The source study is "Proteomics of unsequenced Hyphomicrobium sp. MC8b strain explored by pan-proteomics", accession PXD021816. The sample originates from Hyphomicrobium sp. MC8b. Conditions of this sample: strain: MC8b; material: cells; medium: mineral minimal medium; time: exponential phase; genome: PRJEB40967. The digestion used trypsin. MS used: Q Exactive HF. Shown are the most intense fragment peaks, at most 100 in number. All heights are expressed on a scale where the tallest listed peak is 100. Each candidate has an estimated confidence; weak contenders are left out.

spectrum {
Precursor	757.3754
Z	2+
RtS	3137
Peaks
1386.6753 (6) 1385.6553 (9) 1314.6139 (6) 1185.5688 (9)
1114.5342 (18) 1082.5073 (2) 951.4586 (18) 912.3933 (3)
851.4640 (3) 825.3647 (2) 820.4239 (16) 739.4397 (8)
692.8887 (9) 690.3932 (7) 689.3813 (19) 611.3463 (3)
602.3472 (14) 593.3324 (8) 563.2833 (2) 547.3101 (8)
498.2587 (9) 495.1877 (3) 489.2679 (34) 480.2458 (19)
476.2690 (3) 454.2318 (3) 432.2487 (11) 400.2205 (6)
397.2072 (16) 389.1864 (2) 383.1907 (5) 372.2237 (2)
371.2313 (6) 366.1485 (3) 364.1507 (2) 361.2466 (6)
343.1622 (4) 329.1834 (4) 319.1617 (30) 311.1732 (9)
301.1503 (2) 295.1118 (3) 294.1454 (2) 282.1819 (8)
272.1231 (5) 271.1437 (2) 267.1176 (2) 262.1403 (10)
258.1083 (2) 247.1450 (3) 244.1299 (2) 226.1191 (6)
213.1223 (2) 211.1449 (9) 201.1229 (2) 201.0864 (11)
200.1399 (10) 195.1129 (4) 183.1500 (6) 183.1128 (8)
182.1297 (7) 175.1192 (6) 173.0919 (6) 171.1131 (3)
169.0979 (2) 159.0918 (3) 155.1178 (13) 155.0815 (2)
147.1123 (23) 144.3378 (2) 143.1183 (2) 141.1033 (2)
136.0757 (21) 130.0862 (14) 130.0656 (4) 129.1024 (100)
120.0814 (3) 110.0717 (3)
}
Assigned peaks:
ion	m/z
y1-H2O	129.1024
y1-NH3	130.0862
imm(Y)	136.0757
int LG-CO	143.1183
y1	147.1123
int LG	171.1131
int AE-CO	173.0919
b2-H2O	182.1297
b2-NH3	183.1128
b2	200.1399
int AE	201.0864
int SL	201.1229
y2-H2O	244.1299
y2	262.1403
int YM-CO	267.1176
int AEA	272.1231
int YM	295.1118
y3-H2O	301.1503
b3-H2O	311.1732
y3	319.1617
b3	329.1834
int GIGD	343.1622
int EAY	364.1507
int AYM	366.1485
int SLGI	371.2313
a4	372.2237
b4-NH3	383.1907
int MSLG	389.1864
b4	400.2205
y4	432.2487
y5	489.2679
b5	563.2833
y6	602.3472
y7	689.3813
y8	820.4239
b7	825.3647
b8	912.3933
y9	951.4586
b10	1082.5073
y10	1114.5342
y11	1185.5688
y12	1314.6139
y13	1385.6553
Assignment: KAEAYMMSLGIGDK, uncertain, 50%; KAEAYMMSLGLGDK, uncertain, 50%